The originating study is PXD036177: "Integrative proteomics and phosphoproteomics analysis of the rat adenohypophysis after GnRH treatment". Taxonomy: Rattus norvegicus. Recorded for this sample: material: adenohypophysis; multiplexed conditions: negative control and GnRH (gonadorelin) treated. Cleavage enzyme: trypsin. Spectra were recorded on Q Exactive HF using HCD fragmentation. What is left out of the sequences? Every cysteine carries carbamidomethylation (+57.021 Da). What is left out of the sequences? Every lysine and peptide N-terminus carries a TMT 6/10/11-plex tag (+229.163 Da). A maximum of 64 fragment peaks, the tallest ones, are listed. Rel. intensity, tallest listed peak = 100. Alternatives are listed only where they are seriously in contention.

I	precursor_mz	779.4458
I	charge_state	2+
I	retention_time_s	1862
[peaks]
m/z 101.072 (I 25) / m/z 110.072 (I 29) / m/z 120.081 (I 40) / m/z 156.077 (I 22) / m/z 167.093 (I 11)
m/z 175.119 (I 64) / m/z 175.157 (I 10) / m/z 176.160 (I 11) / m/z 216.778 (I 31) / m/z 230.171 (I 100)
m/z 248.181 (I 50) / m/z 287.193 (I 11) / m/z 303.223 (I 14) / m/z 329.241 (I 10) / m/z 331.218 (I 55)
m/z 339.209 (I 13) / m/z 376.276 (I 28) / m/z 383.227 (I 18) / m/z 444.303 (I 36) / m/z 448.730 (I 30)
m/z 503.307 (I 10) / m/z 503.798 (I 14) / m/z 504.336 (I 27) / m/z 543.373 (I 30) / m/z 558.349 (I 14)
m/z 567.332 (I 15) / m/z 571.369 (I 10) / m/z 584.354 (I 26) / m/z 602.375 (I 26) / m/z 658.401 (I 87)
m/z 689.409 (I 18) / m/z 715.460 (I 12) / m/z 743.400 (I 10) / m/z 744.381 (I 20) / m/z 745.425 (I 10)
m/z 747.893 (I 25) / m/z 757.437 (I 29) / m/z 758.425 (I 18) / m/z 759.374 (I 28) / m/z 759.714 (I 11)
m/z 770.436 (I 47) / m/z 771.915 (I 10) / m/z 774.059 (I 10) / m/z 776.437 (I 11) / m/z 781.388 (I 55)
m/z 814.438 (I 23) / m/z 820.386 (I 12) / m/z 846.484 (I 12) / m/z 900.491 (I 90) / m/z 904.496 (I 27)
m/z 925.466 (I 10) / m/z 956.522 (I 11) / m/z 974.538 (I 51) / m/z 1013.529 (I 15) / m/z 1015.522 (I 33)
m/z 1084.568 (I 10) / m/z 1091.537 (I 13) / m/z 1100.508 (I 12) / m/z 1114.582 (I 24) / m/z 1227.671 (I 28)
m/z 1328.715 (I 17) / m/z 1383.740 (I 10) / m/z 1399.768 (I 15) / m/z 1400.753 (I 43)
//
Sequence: TLVDSTQPLQAR (confidence 99%)
PTMs: only the fixed ones | Monoisotopic mass: 1556.8725 Da | Mass error: +2.9 ppm | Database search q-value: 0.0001 | Observed mass: 1556.877 Da | Stretches of unproven order: P8-A11
Fragment annotation: 101.072 [Imm-Q], 175.119 [y1], 230.171 [intact tag], 303.223 [a1], 331.218 [b1], 444.303 [b2], 543.373 [b3], 567.332 [y5-NH3], 584.354 [y5], 658.401 [b4], 745.425 [b5], 770.436 [prec-H2O^2], 846.484 [b6], 900.491 [y8], 956.522 [b7-H2O], 974.538 [b7], 1015.522 [y9], 1114.582 [y10], 1227.671 [y11]